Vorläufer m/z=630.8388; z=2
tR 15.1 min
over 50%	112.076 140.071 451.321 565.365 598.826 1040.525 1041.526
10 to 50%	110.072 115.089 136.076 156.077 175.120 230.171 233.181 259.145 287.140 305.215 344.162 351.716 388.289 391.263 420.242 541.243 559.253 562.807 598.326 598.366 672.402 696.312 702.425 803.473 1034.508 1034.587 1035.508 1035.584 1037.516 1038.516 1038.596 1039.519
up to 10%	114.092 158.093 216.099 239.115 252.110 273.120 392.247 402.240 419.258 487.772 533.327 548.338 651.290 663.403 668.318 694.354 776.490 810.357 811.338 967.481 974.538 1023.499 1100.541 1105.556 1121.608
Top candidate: [Acetyl]-PFGNTHNK[TMTpro] (0.99)
Elemental formula: C50[13C]7H86N14[15N]2O16
Calculated mass: 1259.6583 Da
Mass error: +3.7 ppm
Explained intensity: 44%
Bonds covered: 7 of 7
Source protein: Creatine kinase M-type (Ckm, P07310)
Position in protein: 2-9
Taxon: Mus musculus
Fragment annotation:
| m/z | ion |
|---|---|
| 140.071 | b1 |
| 565.365 | y2 |
| 112.076 | a1 |
| 451.321 | y1 |
| 287.140 | b2 |
| 110.072 | imm. H |
| 305.215 | cleaved tag |
| 702.425 | y3 |
| 344.162 | b3 |
| 559.253 | b5 |
| 259.145 | a2 |
| 541.243 | b5-H2O |
| 803.473 | y4 |
| 696.312 | b6 |
| 273.120 | int(GNT) |
| 548.338 | y2-NH3 |
| 487.772 | y6²⁺ |
| 402.240 | y4²⁺ |
| 668.318 | a6 |
| 974.538 | y6 |
| 1121.608 | y7 |
| 810.357 | b7 |

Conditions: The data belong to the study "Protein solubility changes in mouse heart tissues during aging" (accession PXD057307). Material from Mus musculus was analysed. Conditions of this sample: material: heart tissue; fraction: 31. Proteins were proteolysed with trypsin. Mass spectrometer Q Exactive HF, fragmentation HCD.